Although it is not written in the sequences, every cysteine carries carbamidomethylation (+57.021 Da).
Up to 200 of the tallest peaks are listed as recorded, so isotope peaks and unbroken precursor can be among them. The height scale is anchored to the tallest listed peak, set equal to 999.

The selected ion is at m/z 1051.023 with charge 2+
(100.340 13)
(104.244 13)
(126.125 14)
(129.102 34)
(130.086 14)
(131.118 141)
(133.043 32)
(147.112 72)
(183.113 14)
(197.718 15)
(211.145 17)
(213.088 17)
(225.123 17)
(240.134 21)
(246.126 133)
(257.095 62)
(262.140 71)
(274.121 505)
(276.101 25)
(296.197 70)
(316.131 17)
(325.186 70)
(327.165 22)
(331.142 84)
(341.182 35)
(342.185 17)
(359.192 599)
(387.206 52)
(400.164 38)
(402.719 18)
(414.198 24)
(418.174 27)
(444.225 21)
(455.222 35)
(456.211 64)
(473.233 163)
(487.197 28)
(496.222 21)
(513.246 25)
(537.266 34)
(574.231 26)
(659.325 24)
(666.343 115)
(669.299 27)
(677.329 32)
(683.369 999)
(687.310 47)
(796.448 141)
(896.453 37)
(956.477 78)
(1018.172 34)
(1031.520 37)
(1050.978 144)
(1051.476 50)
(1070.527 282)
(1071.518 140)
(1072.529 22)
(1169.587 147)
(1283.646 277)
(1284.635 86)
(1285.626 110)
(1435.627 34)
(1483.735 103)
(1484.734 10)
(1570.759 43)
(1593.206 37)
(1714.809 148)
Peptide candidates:
#1 ICLGSSSINVNCLPLNPDK (secure, 99%)
Mods: only the fixed ones; Calculated monoisotopic mass: 2100.0344 Da; Explained intensity: 77%; Bond coverage: 15 of 18; Residues whose order the peaks leave open: I1-C2, S7-I8, P14-L15
Fragment assignments: 147.112 (y1) | 262.140 (y2) | 359.192 (y3) | 473.233 (y4) | 683.369 (y6) | 796.448 (y7) | 956.477 (y8) | 1070.527 (y9) | 1169.587 (y10) | 1283.646 (y11) | 1483.735 (y13) | 1570.759 (y14) | 1714.809 (y16) | 274.121 (b2) | 387.206 (b3) | 444.225 (b4) | 1031.520 (b10) | 129.102 (y1-H2O) | 130.086 (y1-NH3) | 341.182 (y3-H2O) | 455.222 (y4-H2O) | 456.211 (y4-NH3) | 666.343 (y6-NH3) | 513.246 (b5-H2O) | 687.310 (b7-H2O) | 246.126 (a2) | 211.145 (int. LP) | 213.088 (int. PD) | 325.186 (int. PLN) | 331.142 (int. CLG) | 418.174 (int. CLGS) | 537.266 (int. PLNPD) | 133.043 (imm C(cam)) | 342.185 (y3-H2O M+1) | 1484.734 (y13 M+1)

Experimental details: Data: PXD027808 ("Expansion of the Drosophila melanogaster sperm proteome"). Sample species: Drosophila melanogaster. Recorded for this sample: strain: w1118; material: sperm from seminal vesicles; time: 7 days old; medium: cornmeal medium. Protease: trypsin. The data come from Q Exactive.